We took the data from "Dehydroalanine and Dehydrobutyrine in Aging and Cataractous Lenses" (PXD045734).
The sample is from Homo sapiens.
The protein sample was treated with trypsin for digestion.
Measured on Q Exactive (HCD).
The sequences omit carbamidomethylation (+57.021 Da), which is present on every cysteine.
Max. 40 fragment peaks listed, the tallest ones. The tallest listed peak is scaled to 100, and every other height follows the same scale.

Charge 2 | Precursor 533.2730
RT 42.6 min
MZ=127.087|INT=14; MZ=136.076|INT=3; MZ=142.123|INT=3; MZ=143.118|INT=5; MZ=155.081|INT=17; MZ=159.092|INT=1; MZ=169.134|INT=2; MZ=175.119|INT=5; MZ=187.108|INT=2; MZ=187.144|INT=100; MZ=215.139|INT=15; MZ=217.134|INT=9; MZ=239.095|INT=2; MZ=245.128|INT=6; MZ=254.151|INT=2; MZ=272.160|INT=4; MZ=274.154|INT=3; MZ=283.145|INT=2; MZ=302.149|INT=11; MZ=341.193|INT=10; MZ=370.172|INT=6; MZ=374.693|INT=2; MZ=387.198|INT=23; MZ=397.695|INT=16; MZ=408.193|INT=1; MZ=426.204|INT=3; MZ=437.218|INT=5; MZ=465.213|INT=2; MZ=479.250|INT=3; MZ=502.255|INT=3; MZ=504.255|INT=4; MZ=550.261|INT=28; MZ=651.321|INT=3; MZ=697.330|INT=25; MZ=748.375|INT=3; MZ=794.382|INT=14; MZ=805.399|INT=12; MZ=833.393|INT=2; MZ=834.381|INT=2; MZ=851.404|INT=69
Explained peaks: y1+ +R at 175.119, y3+ +PS[Formyl] at 387.198, y4+ +Y at 550.261, y5+ +F at 697.330, y6+ +P at 794.382, y6++ at 397.695, y7+ +G at 851.404, y7++ at 426.204, b2+ +TL at 215.139, b3+ +G at 272.160, y3-NH3+ at 370.172, y7-H2O+ at 833.393, y7-NH3+ at 834.381, b3-H2O+ at 254.151, a2+ at 187.144, int. GP-CO at 127.087, int. GP at 155.081, int. PF-CO at 217.134, int. PF at 245.128, int. GPF at 302.149, int. PFY at 408.193, int. GPFY at 465.213, Y immonium at 136.076
Leading candidate: TLGPFYPS[Formyl]R
Conf.: 0.85
Alternatives: other [0.15]
PTMs: formylation on S8
Molecular formula: C50H72N12O14
Calculated mass: 1064.5291 Da
Intensity explained: 85%
Backbone bonds with an ion: 6 of 8
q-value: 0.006
From protein: Alpha-crystallin A chain (CRYAA, P02489)
Protein's organism: Homo sapiens